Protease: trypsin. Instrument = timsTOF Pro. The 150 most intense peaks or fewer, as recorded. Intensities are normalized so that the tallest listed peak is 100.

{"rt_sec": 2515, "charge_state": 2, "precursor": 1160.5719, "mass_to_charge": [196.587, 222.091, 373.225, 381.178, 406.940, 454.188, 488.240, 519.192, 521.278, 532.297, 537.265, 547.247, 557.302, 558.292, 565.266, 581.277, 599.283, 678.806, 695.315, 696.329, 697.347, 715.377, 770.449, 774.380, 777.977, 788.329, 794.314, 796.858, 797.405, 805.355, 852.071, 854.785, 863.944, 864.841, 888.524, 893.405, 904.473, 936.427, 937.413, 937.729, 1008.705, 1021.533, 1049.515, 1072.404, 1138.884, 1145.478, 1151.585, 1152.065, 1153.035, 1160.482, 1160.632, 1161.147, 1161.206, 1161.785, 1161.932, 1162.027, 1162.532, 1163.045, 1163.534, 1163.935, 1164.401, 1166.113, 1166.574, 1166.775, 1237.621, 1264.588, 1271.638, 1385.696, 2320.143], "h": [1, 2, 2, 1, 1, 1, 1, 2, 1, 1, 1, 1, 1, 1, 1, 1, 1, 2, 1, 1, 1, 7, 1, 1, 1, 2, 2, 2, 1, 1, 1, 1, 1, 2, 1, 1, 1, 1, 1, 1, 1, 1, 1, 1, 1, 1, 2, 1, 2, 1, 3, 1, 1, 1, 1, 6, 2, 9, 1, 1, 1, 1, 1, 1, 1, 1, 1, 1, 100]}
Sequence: GKSEYEEILQSNNLPSSATPR [60%]
Matched peaks: y(3) = 373.23 | a(5) = 537.27 | b(5)-H2O = 547.25 | b(5) = 565.27 | y(7) = 715.38 | b(8) = 936.43 | b(9) = 1049.52 | prec-H2O^2+ = 1151.59 | prec-NH3^2+ = 1152.07 | b(11) = 1264.59 | y(12) = 1271.64 | prec = 2320.14